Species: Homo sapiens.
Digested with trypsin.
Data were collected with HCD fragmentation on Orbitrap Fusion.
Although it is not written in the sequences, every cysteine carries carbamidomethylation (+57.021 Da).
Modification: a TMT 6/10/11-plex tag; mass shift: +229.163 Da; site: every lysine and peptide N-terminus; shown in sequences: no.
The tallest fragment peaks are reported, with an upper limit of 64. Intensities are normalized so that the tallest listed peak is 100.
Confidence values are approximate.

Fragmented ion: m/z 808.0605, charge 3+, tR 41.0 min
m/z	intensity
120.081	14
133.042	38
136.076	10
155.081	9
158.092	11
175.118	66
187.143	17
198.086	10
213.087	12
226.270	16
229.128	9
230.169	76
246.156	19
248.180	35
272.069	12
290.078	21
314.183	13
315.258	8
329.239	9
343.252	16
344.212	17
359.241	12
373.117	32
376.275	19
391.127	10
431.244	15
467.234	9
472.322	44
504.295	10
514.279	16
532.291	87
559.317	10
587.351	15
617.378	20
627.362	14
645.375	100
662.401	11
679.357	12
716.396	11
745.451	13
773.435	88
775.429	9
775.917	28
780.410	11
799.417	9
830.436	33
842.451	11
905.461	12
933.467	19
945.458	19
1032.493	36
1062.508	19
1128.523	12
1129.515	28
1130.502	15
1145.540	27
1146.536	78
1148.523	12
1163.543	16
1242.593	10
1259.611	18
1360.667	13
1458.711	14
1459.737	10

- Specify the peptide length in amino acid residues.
  Number of residues: 19.

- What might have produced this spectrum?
  #1 NSTLQCETINSDNEDLLAR - 0.99

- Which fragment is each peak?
  imm. C(cam) 133.042, y1-17 158.092, y1 175.118, y2-17 229.128, tag ion 230.169, y2 246.156, CE-18 internal 272.069, CE internal 290.078, b1 344.212, y3 359.241, CET-18 internal 373.117, CET internal 391.127, b2 431.244, y4 472.322, a3 504.295, b3-18 514.279, b3 532.291, y5 587.351, a4 617.378, b4-18 627.362, b4 645.375, y6 716.396, b5 773.435, y7 830.436, b6 933.467, y8 945.458, y9 1032.493, b7 1062.508, y10-18 1128.523, y10-17 1129.515, b8-18 1145.540, y10 1146.536, b8 1163.543, y11-17 1242.593, y11 1259.611, y12 1360.667

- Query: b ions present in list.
  b1, b2, b3, b4, b5, b6, b7 and b8.

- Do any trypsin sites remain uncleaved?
  None present.

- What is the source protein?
  GRIP and coiled-coil domain-containing protein 2 (GCC2, Q8IWJ2), residues 1056 to 1074.

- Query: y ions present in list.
  y1, y2, y3, y4, y5, y6, y7, y8, y9, y10, y11 and y12.